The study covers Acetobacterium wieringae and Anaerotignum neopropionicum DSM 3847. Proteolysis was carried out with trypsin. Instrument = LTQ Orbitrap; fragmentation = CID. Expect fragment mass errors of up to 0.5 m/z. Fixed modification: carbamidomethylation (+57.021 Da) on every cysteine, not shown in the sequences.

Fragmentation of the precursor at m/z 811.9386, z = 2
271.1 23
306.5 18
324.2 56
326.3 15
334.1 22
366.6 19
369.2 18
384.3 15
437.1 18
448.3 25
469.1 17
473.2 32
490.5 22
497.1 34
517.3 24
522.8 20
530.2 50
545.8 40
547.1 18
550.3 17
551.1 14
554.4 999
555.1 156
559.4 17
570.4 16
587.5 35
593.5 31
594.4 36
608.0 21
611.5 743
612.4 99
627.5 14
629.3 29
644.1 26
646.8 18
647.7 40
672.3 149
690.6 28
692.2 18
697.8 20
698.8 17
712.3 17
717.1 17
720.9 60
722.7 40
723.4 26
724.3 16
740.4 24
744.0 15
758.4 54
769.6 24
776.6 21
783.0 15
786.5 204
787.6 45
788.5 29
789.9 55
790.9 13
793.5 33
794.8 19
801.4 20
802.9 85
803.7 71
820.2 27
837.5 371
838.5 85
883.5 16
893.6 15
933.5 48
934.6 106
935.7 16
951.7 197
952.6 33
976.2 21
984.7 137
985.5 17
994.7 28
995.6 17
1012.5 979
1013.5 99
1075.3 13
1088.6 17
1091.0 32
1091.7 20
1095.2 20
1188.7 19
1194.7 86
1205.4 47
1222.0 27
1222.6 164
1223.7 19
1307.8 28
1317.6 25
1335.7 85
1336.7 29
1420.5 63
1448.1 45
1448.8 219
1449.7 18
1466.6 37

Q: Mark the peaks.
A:
y(5) 611.5
y(6) +E 740.4
y(7) +P 837.5
y(8) +N 951.7
y(9)++ +R 554.4
y(12)++ +FAD 720.9
b(6) 672.3
b(7) +N 786.5
b(8) +P 883.5
b(9) +E 1012.5
b(12) +PIL 1335.7
b(13) +L 1448.8
y(2)-NH3 271.1
y(5)-H2O 593.5
y(5)-NH3 594.4
y(6)-NH3 723.4
y(8)-NH3 934.6
b(10)-H2O 1091.7
a(7) 758.4
a(11) 1194.7
b(11) or y(10) 1222.6
prec-H2O++ 802.9
y(5) M+1 612.4
b(7) M+1 787.6
y(7) M+1 838.5
y(8)-NH3 M+1 935.7
y(8) M+1 952.6
b(9) M+1 1013.5
b(12) M+1 1336.7
b(13) M+1 1449.7

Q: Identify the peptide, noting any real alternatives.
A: [Gln->pyro-Glu]-QAFADRNPEPILLR
Conf.: 0.99